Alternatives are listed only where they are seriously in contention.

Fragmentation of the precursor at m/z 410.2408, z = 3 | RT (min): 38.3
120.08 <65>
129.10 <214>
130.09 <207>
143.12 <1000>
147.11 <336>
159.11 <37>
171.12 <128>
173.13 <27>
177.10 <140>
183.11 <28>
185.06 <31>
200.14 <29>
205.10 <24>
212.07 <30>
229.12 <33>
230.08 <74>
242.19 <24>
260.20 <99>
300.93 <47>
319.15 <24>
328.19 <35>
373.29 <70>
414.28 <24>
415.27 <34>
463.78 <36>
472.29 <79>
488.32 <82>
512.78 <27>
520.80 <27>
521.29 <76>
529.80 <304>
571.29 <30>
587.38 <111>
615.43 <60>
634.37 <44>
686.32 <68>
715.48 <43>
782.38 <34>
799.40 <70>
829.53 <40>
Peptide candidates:
- GLDNNKVDLIK (0.99)
PTMs: none | Chemical formula: C53H93N15O18 | Precursor mass error: +14.8 ppm | Order taken from the database: G1-L2
Ion assignments:
* 129.10 = y1-H2O
* 130.09 = y1-NH3
* 143.12 = a2
* 147.11 = y1
* 171.12 = b2
* 229.12 = LD internal
* 230.08 = DN internal
* 242.19 = y2-H2O
* 260.20 = y2
* 328.19 = VDL internal
* 373.29 = y3
* 415.27 = y7++
* 463.78 = y8-NH3++
* 472.29 = y8++
* 488.32 = y4
* 520.80 = y9-H2O++
* 521.29 = y9-NH3++
* 529.80 = y9++
* 587.38 = y5
* 715.48 = y6
* 829.53 = y7

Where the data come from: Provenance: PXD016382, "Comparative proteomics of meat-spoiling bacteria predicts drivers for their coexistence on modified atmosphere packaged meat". Recorded for this sample: material: bacterial cells; medium: meat simulation medium; time: exponential growth phase. Proteins were digested with trypsin. Acquisition: HCD on Q Exactive HF-X.